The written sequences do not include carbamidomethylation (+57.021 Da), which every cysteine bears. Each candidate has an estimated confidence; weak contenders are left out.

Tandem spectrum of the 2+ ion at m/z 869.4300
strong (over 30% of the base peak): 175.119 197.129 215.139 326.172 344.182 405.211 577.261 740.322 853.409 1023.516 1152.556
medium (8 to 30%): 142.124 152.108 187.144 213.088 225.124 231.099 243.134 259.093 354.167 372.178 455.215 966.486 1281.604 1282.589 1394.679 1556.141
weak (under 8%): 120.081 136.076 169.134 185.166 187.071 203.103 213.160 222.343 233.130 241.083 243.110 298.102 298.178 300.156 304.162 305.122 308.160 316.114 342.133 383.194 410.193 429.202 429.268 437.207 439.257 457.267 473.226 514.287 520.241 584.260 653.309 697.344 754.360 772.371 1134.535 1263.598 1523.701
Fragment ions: 197.129 b2-H2O; 1023.516 y9; 740.322 y6; 326.172 b3-H2O; 853.409 y7; 577.261 y5; 215.139 b2; 405.211 y3; 344.182 b3; 1152.556 y10; 175.119 y1; 1281.604 y11; 187.144 a2; 231.099 internal TE; 243.134 internal EL; 966.486 y8; 225.124 internal EL-H2O; 1394.679 y12; 372.178 internal ELE; 259.093 internal EE; 354.167 internal ELE-H2O; 213.088 internal TE-H2O; 241.083 internal EE-H2O; 520.241 y4; 1134.535 y10-H2O; 203.103 internal TE-CO; 473.226 internal TELE; 457.267 b4; 304.162 y2; 316.114 internal EEG; 439.257 b4-H2O; 136.076 Y immonium; 429.202 internal LEEG; 1263.598 y11-H2O; 300.156 internal EGL; 298.102 internal EEG-H2O; 187.071 internal EG; 772.371 b7; 697.344 b6-H2O; 754.360 b7-H2O
Candidate: LTELEEGLLYGDTER (99%)
Mods: none | Calculated mass: 1736.8469 Da | Bond coverage: 13 of 14 | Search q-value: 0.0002 | Organism: Sordaria macrospora | Measured neutral mass: 1736.845 Da

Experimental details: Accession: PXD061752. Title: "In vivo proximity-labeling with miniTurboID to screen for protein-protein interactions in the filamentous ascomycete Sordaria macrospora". The biological material was derived from Sordaria macrospora. Proximity labeling (BioID) with a smaller miniTurboID biotin ligase was tested in the filamentous fungus Sordaria macrospora, using the STRIPAK interactor SCI1 as bait. Strains expressing SCI1-TurboID, SCI1-miniTurboID (complementing a sci1 deletion) or free TurboID (control) were grown in three biological replicates, and biotinylated proteins were enriched and identified by label-free LC-MS. Conditions of this sample: material: mycelium, biotin affinity-enriched proteins; medium: Biomalt maize medium. Cleaved with trypsin. Instrument: Q Exactive HF. Processing: isotope clusters collapsed and converted to charge 1; other peaks left as measured.